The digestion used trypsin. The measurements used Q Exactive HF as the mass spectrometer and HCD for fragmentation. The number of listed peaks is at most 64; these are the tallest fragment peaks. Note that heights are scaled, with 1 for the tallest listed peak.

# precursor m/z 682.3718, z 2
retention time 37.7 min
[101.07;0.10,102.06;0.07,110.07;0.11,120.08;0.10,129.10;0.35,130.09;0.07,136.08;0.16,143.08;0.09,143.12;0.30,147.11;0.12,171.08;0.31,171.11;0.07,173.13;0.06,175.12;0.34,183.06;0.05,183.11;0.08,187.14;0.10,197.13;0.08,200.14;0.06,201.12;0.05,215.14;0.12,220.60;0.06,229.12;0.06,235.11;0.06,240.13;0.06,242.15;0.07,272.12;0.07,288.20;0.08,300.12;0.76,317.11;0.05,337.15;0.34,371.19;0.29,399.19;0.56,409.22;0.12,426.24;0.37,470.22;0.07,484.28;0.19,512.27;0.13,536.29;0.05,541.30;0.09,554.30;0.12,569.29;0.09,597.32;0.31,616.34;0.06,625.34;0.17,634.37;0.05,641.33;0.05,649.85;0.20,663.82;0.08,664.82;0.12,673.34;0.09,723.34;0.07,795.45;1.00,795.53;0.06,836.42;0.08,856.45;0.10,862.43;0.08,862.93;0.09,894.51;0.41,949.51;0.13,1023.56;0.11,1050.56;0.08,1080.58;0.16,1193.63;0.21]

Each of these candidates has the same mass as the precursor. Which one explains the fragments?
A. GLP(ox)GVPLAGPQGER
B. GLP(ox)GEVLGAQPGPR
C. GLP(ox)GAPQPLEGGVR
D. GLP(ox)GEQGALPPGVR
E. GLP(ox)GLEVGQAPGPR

GLP(ox)GEVLGAQPGPR, candidate B.

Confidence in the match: 90%
Fragment ions:
m/z 101.07: imm(Q)
m/z 102.06: imm(E)
m/z 143.12: a(2)
m/z 171.11: b(2)
m/z 175.12: y(1)
m/z 242.15: int LGA
m/z 300.12: int P(ox)GE
m/z 399.19: int P(ox)GEV
m/z 409.22: y(4)-NH3
m/z 426.24: y(4)
m/z 470.22: b(5)
m/z 512.27: int P(ox)GEVL
m/z 541.30: a(6)
m/z 554.30: y(5)
m/z 569.29: b(6)
m/z 597.32: y(12)²⁺
m/z 625.34: y(6)
m/z 795.45: y(8)
m/z 894.51: y(9)
m/z 1023.56: y(10)
m/z 1080.58: y(11)
m/z 1193.63: y(12)